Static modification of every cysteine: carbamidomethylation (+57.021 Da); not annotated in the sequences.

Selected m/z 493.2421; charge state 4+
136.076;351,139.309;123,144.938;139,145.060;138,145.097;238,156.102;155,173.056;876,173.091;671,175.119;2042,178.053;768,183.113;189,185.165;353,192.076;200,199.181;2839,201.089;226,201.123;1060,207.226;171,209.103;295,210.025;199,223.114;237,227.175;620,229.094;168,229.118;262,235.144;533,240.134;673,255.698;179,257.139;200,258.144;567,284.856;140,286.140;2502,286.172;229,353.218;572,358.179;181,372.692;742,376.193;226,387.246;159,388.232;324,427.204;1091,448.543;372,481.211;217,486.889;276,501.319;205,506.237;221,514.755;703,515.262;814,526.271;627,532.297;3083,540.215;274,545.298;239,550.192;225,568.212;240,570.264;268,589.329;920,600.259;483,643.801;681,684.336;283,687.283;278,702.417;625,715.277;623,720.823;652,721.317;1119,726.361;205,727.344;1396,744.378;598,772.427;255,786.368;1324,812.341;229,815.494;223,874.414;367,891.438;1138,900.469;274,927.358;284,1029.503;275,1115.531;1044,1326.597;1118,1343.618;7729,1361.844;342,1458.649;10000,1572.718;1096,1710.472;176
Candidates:
  GDIIIDGGNSHFPDSNRR 99%
Modified residues: none
Monoisotopic mass: 1968.9402 Da
Error: -0.5 ppm
Backbone bonds with an ion: 12 of 17
Measured neutral mass: 1968.939 Da
Residues the ladder does not order: G1-D2, G8-N9, P13-D14, S15-R17
Annotation: 175.119 y1; 532.297 y4; 744.378 y6; 372.692 y6^2; 891.438 y7; 514.755 y8^2; 1115.531 y9; 643.801 y11^2; 1343.618 y12; 448.543 y12^3; 1458.649 y13; 486.889 y13^3; 786.368 y14^2; 173.056 b2; 286.140 b3; 515.262 y4-NH3; 726.361 y6-H2O; 727.344 y6-NH3; 874.414 y7-NH3; 506.237 y8-NH3^2; 1326.597 y12-NH3; 720.823 y13-H2O^2; 721.317 y13-NH3^2; 145.060 a2; 258.144 a3; 199.181 II-CO internal; 201.123 DI-CO internal; 227.175 II internal; 229.094 GGN internal; 229.118 DI internal; 570.264 PDSNR internal

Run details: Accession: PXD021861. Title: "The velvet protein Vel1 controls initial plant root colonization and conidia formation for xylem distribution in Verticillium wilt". The sample is from Verticillium dahliae JR2. Digested with trypsin. Mass spectrometer used: Q Exactive HF. Charge deconvolution was applied to those fragments whose charge was readable.